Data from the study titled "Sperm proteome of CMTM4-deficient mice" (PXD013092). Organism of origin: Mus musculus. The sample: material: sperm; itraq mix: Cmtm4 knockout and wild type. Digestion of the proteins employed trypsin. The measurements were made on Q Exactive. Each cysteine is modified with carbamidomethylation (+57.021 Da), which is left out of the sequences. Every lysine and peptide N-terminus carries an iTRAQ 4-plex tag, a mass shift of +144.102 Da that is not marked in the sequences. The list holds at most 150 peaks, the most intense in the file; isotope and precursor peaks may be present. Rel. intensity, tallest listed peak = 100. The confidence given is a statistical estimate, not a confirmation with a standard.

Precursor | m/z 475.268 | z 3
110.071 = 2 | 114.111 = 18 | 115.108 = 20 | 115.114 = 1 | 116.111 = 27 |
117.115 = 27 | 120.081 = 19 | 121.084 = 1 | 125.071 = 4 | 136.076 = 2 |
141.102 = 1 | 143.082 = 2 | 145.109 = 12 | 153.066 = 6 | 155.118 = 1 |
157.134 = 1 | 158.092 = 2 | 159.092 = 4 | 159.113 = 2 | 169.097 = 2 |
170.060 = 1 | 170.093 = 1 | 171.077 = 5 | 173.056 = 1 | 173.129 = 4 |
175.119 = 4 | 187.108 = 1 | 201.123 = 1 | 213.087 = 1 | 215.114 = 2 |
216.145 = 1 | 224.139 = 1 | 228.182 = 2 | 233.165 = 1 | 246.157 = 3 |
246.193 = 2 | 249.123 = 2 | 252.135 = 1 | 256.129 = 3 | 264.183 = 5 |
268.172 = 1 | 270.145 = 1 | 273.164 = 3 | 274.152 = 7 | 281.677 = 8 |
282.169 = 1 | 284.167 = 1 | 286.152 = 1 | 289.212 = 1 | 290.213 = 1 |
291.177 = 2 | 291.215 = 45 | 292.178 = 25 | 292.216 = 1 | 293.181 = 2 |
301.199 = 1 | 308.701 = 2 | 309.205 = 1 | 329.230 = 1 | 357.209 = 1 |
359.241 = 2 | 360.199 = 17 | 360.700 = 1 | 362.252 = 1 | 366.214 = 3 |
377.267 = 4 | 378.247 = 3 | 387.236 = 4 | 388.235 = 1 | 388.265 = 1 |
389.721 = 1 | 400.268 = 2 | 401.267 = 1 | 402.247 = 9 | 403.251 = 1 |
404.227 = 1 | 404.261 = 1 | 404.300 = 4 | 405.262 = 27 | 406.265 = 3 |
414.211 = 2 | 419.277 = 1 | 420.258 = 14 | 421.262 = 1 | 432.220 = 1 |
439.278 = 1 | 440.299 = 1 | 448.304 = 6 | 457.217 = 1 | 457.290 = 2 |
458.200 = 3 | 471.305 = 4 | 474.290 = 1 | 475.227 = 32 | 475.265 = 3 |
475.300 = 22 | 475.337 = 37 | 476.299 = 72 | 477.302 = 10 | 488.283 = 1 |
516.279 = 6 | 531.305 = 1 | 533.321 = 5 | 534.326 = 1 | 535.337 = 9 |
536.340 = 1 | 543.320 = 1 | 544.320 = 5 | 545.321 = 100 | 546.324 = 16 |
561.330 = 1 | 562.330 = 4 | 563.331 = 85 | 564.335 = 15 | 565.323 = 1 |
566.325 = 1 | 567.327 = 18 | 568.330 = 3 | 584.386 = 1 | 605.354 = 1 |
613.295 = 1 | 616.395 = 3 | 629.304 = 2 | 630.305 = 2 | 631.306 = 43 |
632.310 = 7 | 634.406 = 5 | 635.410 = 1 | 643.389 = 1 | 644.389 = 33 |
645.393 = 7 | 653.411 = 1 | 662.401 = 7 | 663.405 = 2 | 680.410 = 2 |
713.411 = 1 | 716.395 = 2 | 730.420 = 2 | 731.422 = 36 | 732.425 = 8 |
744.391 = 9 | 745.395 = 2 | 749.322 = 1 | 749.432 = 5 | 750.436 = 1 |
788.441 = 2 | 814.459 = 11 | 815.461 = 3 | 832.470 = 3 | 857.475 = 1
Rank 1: EIEDLLFEK
Chance of being right: 99%
Close rivals: none
Modifications: only the fixed ones
Molecular formula: C60[13C]6H106N12[15N]2O20
Cleavages seen: 8 of 8
From protein: Coiled-coil domain-containing protein 63 (Ccdc63, Q8CDV6)
Organism: Mus musculus
Neutral mass: 1422.782 Da
Order not fixed by the main ion series: none
Peak annotations:
reporter ion	114.11
reporter ion	115.11
reporter ion	115.11
reporter ion	116.11
reporter ion	117.12
imm. F	120.08
imm. F iso1	121.08
tag ion	145.11
a1	246.16
b1	274.15
y3^2+	284.17
y1	291.22
y1 iso1	292.22
a2	359.24
b2	387.24
y2-H2O	402.25
y2-H2O iso1	403.25
y2	420.26
y2 iso1	421.26
a3	488.28
b3	516.28
y3	567.33
y3 iso1	568.33
b4-H2O	613.30
b4	631.31
b4 iso1	632.31
y4-H2O	662.40
y4-H2O iso1	663.41
y4	680.41
a5	716.40
b5	744.39
b5 iso1	745.40
b6	857.48